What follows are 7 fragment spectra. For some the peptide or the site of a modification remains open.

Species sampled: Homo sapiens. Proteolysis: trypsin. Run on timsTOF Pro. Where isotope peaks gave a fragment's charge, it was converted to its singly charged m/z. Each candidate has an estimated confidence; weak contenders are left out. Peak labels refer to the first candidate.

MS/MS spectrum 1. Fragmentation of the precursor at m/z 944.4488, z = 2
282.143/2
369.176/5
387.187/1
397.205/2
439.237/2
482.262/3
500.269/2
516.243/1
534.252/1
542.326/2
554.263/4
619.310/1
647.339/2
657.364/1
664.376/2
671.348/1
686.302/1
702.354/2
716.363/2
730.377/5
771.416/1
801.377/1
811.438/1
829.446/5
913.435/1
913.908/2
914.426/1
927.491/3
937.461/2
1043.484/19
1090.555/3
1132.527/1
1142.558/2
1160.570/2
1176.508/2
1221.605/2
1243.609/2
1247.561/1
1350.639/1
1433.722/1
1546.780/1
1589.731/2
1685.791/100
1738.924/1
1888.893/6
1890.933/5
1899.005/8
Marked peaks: 1685.791 y15, 554.263 internal PPMLD, 397.205 b4, 439.237 internal PPML, 282.143 b3-18, 657.364 y5, 1132.527 y10, 1247.561 y11
Assignment: TTPPMLDSD(-h2o)GSFFLYSK (confidence 15%); or TTPPMLDSDGS(-h2o)FFLYSK (confidence 10%); or TTPPMLDS(-h2o)DGSFFLYSK (confidence 5%)

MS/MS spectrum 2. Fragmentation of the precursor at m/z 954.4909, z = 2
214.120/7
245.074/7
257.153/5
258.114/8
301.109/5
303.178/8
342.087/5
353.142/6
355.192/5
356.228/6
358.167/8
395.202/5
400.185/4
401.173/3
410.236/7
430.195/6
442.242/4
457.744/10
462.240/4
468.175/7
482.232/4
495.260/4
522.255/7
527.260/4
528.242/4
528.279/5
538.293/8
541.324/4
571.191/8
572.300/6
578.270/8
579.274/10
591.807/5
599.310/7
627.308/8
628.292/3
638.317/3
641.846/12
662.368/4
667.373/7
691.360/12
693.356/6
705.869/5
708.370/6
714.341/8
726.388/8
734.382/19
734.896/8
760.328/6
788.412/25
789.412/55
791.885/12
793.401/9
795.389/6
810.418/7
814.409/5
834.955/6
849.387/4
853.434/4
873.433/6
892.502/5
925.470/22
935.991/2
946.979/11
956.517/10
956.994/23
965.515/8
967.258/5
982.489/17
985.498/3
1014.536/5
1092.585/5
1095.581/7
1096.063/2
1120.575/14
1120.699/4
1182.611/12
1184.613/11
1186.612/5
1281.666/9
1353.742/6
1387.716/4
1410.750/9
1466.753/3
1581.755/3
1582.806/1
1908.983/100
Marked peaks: 788.412 y8, 925.470 y9, 982.489 y10, 1120.575 b12, 1182.611 y12, 691.360 y7, 1281.666 y13, 965.515 b11-18, 578.270 y6, 627.308 b7, 726.388 b8, 303.178 y3, 1095.581 y11, 214.120 b2, 795.389 b9-18, 708.370 b8-18, 1092.585 a12, 591.807 y12^2, 395.202 internal SLGH, 1387.716 b15, 400.185 internal NIN(deam)G, 482.232 b5-17, 1466.753 y16, 1581.755 y17
Assignment: VNIN(deam)GGAVSLGHPIGMSGAR (confidence 85%)
Molecular formula: C80H134N26O26S | Calculated monoisotopic mass: 1906.9683 Da | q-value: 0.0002 | Protein: Acetyl-CoA acetyltransferase, mitochondrial (ACAT1, P24752)

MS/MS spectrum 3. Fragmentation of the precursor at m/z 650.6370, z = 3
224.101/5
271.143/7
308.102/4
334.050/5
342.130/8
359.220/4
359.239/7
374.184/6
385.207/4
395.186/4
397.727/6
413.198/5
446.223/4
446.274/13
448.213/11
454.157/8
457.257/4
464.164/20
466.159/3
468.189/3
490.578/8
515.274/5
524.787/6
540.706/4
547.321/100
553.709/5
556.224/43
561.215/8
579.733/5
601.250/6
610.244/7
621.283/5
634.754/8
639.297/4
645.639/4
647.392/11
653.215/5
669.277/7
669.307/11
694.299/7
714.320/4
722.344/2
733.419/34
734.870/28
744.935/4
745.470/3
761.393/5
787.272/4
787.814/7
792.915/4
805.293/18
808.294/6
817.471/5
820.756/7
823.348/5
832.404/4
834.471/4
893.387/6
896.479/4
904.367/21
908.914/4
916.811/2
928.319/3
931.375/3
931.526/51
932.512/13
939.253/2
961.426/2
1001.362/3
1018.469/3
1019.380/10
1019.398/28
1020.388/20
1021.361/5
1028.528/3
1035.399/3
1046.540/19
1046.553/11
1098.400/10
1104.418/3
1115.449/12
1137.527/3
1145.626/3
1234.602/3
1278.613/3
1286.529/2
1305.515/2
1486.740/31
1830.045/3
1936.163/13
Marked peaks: 547.321 y5, 931.526 y9, 556.224 internal PEDVD, 733.419 y7, 1486.740 y14, 734.870 y14-18^2, 904.367 b7, 464.164 b3, 805.293 b6, 446.274 y4, 1046.553 y10, 1019.380 b8, 561.215 b4, 342.130 internal PED, 359.239 y3, 334.050 b2-17, 515.274 y10-17^2, 385.207 internal PTSV, 457.257 y9-18^2, 787.272 b6-18, 834.471 y8, 1145.626 y11, 1001.362 b8-18, 1028.528 y10-18
Assignment: C(cys)QLPEDVDPTSVTSALR (confidence 85%)
Molecular formula: C79H132N22O31S2 | Calculated monoisotopic mass: 1948.8870 Da | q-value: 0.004 | Protein: Heat shock protein beta-7 (HSPB7, Q9UBY9)

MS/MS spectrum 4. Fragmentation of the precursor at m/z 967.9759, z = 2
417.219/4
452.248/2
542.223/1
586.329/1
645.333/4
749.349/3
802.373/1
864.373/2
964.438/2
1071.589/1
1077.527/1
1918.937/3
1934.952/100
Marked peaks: 1934.952 prec, 645.333 y5, 417.219 y3, 749.349 b6, 864.373 b7, 1071.589 y9
Assignment: LQQELDDLVVDLDNQR and a sodium ion in place of a proton (+21.982 Da), position not fixed by the fragments (confidence 40%)

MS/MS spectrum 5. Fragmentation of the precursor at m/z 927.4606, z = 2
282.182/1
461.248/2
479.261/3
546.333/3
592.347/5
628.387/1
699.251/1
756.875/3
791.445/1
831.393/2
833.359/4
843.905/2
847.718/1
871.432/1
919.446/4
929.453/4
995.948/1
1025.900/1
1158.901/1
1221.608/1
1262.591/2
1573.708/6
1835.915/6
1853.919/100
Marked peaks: 1853.919 prec, 592.347 b5, 756.875 y14^2, 479.261 b4, 546.333 y5, 1262.591 y12, 461.248 b4-18, 791.445 b7
Assignment: EIVHIQAGQC(cam)GN(deam)QIGTK (confidence 60%); or EIVHIQAGQ(deam)C(cam)GNQIGTK (confidence 20%)

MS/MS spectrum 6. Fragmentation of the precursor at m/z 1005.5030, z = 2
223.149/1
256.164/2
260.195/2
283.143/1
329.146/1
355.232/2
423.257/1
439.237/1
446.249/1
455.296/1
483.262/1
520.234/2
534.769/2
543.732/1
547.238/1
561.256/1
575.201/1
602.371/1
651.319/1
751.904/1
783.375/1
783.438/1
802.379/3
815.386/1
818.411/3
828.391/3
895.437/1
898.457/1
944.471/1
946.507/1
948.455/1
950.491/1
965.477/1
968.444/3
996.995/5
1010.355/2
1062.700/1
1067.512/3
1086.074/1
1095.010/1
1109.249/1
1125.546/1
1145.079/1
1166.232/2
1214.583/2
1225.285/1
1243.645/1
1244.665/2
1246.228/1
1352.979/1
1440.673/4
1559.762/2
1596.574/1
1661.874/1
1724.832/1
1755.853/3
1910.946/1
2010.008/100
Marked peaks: 996.995 prec-17^2, 1440.673 b13, 828.391 y13^2, 1067.512 b10, 968.444 b9, 1214.583 b11, 260.195 y2, 355.232 b4, 256.164 b3, 1910.946 y16, 423.257 y3
Assignment: VGVVQFSNDVFPEFYLK with a sodium ion in place of a proton (+21.982 Da); the site is not settled (confidence 40%)

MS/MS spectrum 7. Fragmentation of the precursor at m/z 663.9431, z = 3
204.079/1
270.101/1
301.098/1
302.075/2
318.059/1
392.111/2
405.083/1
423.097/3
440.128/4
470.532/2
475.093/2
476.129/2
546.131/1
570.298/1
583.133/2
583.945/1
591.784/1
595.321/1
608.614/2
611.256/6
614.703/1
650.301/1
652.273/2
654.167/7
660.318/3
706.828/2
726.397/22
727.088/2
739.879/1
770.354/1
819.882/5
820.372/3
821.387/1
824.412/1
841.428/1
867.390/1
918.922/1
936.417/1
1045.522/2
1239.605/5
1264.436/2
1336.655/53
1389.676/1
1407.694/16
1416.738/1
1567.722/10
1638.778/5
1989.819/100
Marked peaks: 1989.819 prec, 1336.655 y13, 726.397 y7, 1407.694 y14, 1567.722 y15, 654.167 b5, 611.256 internal PGHFGD, 1638.778 y16, 1239.605 y12, 819.882 y16^2, 660.318 y13-17^2, 423.097 b3, 583.133 b4, 1045.522 y10, 1264.436 b11, 591.784 y11^2, 405.083 b3-18, 1389.676 y14-18, 841.428 y8, 824.412 y8-17
Assignment: C(cys)EAC(cam)APGHFGDPSRPGGR (confidence 85%)
Molecular formula: C79H120N28O27S3 | Calculated monoisotopic mass: 1988.8040 Da | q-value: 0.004 | Protein: Laminin subunit beta-2 (LAMB2, P55268)